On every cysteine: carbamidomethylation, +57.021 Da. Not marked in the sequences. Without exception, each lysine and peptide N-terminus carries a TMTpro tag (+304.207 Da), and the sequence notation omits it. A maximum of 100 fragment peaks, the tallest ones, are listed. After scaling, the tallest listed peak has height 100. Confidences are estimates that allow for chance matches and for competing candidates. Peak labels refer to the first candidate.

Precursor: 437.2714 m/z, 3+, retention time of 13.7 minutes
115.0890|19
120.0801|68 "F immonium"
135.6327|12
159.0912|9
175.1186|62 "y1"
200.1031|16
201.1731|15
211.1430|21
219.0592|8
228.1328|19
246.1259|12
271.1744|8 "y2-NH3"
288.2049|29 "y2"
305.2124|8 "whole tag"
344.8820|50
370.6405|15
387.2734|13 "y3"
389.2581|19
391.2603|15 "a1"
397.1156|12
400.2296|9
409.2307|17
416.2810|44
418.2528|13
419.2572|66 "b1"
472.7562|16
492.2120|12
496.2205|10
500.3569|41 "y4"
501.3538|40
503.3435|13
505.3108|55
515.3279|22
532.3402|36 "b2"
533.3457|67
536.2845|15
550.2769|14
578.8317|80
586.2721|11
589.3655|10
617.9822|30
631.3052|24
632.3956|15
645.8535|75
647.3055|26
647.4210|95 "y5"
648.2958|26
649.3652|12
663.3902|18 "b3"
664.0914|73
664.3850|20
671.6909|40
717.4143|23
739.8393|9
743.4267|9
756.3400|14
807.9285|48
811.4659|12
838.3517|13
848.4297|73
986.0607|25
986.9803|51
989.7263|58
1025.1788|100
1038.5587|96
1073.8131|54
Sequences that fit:
1. NLMFLVLR 99%
Modified residues: only the fixed ones | Elemental formula: C55[13C]7H105N13[15N]2O13S | Error: +0.9 ppm | Cleavages seen: 7 of 7 | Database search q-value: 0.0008 | Organism: Homo sapiens | Neutral mass: 1308.792 Da

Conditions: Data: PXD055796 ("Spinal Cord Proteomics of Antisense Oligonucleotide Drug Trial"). The sample was sourced from Homo sapiens. Conditions of this sample: run type: fraction series; material: spinal cord tissue; extract: high-pH reversed-phase peptide fraction; fraction: 49. Digested with trypsin. Precursors were fragmented using HCD; instrument: Orbitrap Astral.